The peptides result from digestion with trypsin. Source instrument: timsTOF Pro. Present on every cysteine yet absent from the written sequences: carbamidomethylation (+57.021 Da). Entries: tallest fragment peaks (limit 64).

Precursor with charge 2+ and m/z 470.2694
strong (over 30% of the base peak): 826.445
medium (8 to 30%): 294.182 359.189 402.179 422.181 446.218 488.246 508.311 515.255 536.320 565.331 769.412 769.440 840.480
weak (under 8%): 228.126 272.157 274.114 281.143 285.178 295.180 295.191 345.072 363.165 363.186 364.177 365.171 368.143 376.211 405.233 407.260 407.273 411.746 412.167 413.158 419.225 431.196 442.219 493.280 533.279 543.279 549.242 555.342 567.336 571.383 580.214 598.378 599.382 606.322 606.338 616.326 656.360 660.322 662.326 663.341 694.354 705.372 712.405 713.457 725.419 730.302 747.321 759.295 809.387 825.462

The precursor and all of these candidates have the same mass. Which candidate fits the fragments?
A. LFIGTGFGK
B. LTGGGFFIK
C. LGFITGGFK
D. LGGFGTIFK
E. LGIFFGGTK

Option: D; peptide: LGGFGTIFK. Matching the b and y ions to the spectrum gives 1 for A, 4 for B, 3 for C, 8 for D and 2 for E.

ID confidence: very high, 99%
Peak labels:
y8 826.445
y5 565.331
y7 769.412
y2 294.182
b6-H2O 515.255
y4 508.311
y3 407.260
y7-H2O^2 376.211
y6 712.405
internal GFGT 363.165
internal FGTI 419.225
b6 533.279